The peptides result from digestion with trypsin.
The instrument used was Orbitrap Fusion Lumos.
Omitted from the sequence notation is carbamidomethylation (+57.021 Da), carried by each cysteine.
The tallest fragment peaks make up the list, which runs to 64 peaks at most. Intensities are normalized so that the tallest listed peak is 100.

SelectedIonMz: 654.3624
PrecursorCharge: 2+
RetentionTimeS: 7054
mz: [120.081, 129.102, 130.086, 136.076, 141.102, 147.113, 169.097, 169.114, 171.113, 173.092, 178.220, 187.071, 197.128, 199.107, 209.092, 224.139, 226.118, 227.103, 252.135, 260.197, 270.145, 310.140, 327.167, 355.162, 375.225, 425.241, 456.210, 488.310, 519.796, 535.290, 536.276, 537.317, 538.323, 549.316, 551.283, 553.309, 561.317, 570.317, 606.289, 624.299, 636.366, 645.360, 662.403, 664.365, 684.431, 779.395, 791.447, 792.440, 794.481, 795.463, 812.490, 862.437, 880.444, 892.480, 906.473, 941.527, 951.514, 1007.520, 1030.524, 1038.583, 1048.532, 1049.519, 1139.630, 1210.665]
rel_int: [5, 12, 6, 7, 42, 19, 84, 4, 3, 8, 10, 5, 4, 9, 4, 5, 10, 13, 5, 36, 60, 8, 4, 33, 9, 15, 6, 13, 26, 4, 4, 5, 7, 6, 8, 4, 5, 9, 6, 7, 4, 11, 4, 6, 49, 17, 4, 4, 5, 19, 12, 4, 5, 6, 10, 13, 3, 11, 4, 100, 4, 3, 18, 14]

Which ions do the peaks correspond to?
147.113 (y1 +K), 260.197 (y2 +L), 375.225 (y3 +D), 488.310 (y4 +L), 684.431 (y6 +PV), 812.490 (y7 +Q), 941.527 (y8 +E), 1038.583 (y9 +P), 519.796 (y9(2+)), 1139.630 (y10 +T), 570.317 (y10(2+)), 1210.665 (y11 +A), 169.097 (b2 +PA), 270.145 (b3 +T), 624.299 (b6 +PEQ), 1048.532 (b10), 129.102 (y1-18), 130.086 (y1-17), 794.481 (y7-18), 795.463 (y7-17), 561.317 (y10-18(2+)), 252.135 (b3-18), 606.289 (b6-18), 1030.524 (b10-18), 141.102 (a2), 645.360 (prec-18(2+)), 171.113 (internal-TP-28), 173.092 (internal-AT), 197.128 (internal-PV), 199.107 (internal-TP), 209.092 (internal-PE-18), 226.118 (internal-QP), 227.103 (internal-PE), 355.162 (internal-PEQ), 425.241 (internal-PVLD), 456.210 (internal-TPEQ), 538.323 (internal-PVLDL), 551.283 (internal-PEQPV), 664.365 (internal-PEQPVL)

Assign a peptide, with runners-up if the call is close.
PATPEQPVLDLK
Posterior probability: 99%
Competing matches: none

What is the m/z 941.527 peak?
m/z 941.527 represents y8, namely the last 8 residues (EQPVLDLK), charge 1+.

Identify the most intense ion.
m/z: 1038.583 | Ion: y9 | Description: the last 9 residues (PEQPVLDLK), charge 1+

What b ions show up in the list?
b2, b3, b6 and b10.

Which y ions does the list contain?
y1, y2, y3, y4, y6, y7, y8, y9, y10 and y11.